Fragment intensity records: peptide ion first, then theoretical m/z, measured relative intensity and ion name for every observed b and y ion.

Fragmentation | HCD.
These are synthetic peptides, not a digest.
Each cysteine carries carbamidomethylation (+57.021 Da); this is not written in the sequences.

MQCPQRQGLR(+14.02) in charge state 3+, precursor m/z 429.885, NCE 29
189.135	7	y1
260.106	13	b2
322.204	2	y5^2+
359.240	3	y3
420.137	2	b3
434.759	47	y7^2+
487.299	4	y4
514.775	100	y8^2+
578.804	55	y9^2+

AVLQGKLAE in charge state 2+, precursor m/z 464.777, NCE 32
148.060	29	y1
171.113	82	b2
219.098	12	y2
284.197	11	b3
323.182	6	y6^2+
332.182	7	y3
379.724	18	y7^2+
391.250	4	b8^2+
412.255	2	b4
460.277	12	y4
469.277	2	b5
517.298	100	y5
597.372	3	b6
645.357	39	y6
710.456	8	b7
758.441	44	y7
781.493	3	b8

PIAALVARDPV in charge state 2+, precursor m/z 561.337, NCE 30
118.086	1	y1
211.144	42	b2
215.139	13	y2
282.181	32	b3
330.166	2	y3
353.218	29	b4
454.272	5	b9^2+
466.302	11	b5
486.267	5	y4
557.304	25	y5
565.371	3	b6
656.373	37	y6
769.457	29	y7
792.509	2	b8
840.494	29	y8
907.536	8	b9
911.531	100	y9
1024.615	12	y10

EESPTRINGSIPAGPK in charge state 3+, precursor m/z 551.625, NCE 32
147.113	13	y1
235.142	21	y5^2+
244.166	17	y2
259.092	14	b2
301.187	24	y3
372.224	8	y4
469.277	100	y5
555.325	8	y11^2+
582.361	11	y6
605.849	31	y12^2+
641.325	2	b12^2+
654.375	91	y13^2+
669.393	6	y7
697.891	93	y14^2+
726.414	21	y8
762.412	7	y15^2+
840.457	11	y9
953.541	3	y10

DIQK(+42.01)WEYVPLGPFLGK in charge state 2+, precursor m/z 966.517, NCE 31
147.113	2	y1
204.134	8	y2
229.118	6	b2
317.218	8	y3
357.177	16	b3
527.282	25	b4
561.340	17	y5
618.361	27	y6
713.362	3	b5
828.498	100	y8
842.404	4	b6
927.566	15	y9
1005.468	2	b7
1090.630	14	y10
1219.672	16	y11
1405.751	18	y12

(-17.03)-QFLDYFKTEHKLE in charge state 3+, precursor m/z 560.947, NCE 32
148.060	9	y1
259.108	6	b2
261.145	14	y2
263.653	4	y4^2+
372.192	11	b3
378.698	2	y6^2+
389.239	15	y3
442.745	23	y7^2+
487.219	12	b4
516.280	32	y8^2+
526.298	17	y4
597.811	46	y9^2+
650.282	2	b5
655.325	100	y10^2+
710.848	2	b11^2+
711.867	27	y11^2+
756.389	20	y6
884.484	15	y7
1031.552	7	y8

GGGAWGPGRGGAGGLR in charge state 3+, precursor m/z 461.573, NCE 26
115.050	2	b2
172.072	11	b3
175.119	2	y1
243.109	9	b4
400.728	1	y9^2+
429.188	6	b5
449.254	29	y10^2+
477.765	100	y11^2+
486.210	2	b6
570.805	89	y12^2+
587.326	2	y7
606.323	6	y13^2+
634.834	8	y14^2+